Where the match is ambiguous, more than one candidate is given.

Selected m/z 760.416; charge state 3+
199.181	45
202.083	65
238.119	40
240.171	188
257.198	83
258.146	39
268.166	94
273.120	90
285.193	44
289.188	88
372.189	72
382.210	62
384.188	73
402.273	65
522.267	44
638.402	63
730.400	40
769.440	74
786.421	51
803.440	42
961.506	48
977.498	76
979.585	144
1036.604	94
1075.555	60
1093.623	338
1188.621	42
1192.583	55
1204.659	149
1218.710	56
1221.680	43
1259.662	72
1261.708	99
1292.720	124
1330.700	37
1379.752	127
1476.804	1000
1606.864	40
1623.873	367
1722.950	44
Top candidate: (+43.01)-KLNSAVFPSAQGGPLMHVIAAK, low; else K(+43.01)LNSAVFPSAQGGPLMHVIAAK, low
The site of the modification is ambiguous.
Matched peaks (first sequence): y3 (289.19); y4 (402.27); y6 (638.40); y7 (769.44); y9 (979.59); y10 (1036.60); y11 (1093.62); y12 (1221.68); y13 (1292.72); y14 (1379.75); y15 (1476.80); y16 (1623.87); y17 (1722.95); b2 (285.19); b7 (803.44); y12-NH3 (1204.66); y15-NH3 2+ (730.40); b2-NH3 (268.17); b3-NH3 (382.21); b7-NH3 (786.42); a2 (257.20); internal NS (202.08); internal SAV (258.15); internal NSA (273.12); internal NSAV (372.19); internal PSAQ (384.19)

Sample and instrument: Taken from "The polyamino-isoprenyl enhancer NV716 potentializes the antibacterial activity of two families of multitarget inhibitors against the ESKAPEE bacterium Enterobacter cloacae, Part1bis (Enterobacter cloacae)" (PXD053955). Sample origin: Enterobacter cloacae. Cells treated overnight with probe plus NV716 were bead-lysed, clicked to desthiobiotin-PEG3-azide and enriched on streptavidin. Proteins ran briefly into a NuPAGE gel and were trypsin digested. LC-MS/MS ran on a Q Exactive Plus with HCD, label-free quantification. Conditions of this sample: strain: ATCC 23355; material: cell lysate; extract: streptavidin enrichment of click-labelled proteins. Proteolysis was carried out with trypsin. The instrument in this experiment was Q Exactive Plus. These are deconvoluted peaks, so an ion of higher charge, the precursor included, can appear at its 1+ m/z.